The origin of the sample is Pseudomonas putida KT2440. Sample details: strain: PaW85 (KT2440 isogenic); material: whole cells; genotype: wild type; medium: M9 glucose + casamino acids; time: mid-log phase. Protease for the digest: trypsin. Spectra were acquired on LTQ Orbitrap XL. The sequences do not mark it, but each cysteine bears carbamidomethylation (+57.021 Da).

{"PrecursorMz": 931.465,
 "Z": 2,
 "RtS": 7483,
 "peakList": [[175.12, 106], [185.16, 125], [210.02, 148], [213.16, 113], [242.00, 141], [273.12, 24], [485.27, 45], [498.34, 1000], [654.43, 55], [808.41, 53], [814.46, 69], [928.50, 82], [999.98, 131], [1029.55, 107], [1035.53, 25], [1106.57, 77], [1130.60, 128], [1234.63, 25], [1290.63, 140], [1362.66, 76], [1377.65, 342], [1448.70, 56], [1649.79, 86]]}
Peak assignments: y1 (175.12), y4 (498.34), y6 (654.43), y7 (814.46), y8 (928.50), y9 (1029.55), y10 (1130.60), y11 (1290.63), y12 (1377.65), y13 (1448.70), b2 (213.16), b5 (485.27), a2 (185.16), internal SNA (273.12)
Possible identities:
1) LVSNASCTTNCGVPLLR (0.99)
Mods: only the fixed ones | Explained intensity: 76% | Source protein: Erythrose-4-phosphate dehydrogenase (epd, Q88D63)